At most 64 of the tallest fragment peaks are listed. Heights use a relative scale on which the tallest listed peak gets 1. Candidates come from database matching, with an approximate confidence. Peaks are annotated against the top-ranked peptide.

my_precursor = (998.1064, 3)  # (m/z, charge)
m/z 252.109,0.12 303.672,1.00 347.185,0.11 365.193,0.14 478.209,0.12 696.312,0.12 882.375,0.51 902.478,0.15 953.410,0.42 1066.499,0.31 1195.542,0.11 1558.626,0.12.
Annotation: b2 252.109, b3-H2O 347.185, b3 365.193, y4 478.209, y6 696.312, y8 882.375, b8 902.478, y9 953.410, y10 1066.499, y11 1195.542
Possible identities: {"HNLPQVNVM[Oxidation]NDDGTMNELAGEFAGMDR as its M+1 isotope": "90%"}
Elemental formula: C122H191N37O45S3 | Calculated mass: 2990.2957 Da | Neutral mass: 2991.297 Da (M+1 peak) | Order not shown by the fragments: H1-N2, P4-V8, M9-N16, G20-E21, F22-A23, G24-R27

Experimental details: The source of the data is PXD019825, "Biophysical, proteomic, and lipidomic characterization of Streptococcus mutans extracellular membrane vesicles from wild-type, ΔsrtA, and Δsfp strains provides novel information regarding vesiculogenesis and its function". The sample derives from Streptococcus mutans serotype C. Sample details: material: cytoplasmic membrane; medium: Terleckyj defined medium; genotype: wild type. The sample was digested using trypsin. Spectrometer: Q Exactive HF.